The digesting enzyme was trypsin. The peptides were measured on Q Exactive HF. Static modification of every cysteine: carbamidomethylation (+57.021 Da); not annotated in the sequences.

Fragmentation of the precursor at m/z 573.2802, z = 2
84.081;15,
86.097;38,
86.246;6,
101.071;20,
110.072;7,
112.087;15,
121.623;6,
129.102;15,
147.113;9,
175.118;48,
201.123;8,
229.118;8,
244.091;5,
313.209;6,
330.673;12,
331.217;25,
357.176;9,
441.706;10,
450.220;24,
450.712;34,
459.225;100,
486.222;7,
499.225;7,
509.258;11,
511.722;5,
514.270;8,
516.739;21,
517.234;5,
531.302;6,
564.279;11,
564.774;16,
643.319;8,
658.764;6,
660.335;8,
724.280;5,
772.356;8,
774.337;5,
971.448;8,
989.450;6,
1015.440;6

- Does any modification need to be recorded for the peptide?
  No, nothing to report.

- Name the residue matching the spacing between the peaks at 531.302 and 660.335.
  Observed 129.033, residue mass 129.043, matched to glutamate (E).

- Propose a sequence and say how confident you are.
  LDQEEAERR (confidence 0.99)

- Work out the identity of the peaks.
  y7^2 459.225
y1 175.118
imm L/I 86.097
y7-17^2 450.712
y2 331.217
y7-18^2 450.220
y8^2 516.739
imm Q 101.071
p-17^2 564.774
imm R-17 112.087
y5^2 330.673
p-18^2 564.279
b3 357.176
y5-17 643.319
b2 229.118
y4-17 514.270
a2 201.123
b8 971.448
y6-17 772.356
y5 660.335
b4 486.222
y4 531.302
y8-17 1015.440
y2-18 313.209
internal-DQ 244.091

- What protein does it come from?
  Eisosome protein 1 (ASPBRDRAFT_45014, A0A1L9UGF9), residues 465 to 473.

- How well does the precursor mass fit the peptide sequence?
  Calculated m/z 573.2809 implies an error of -1.2 ppm.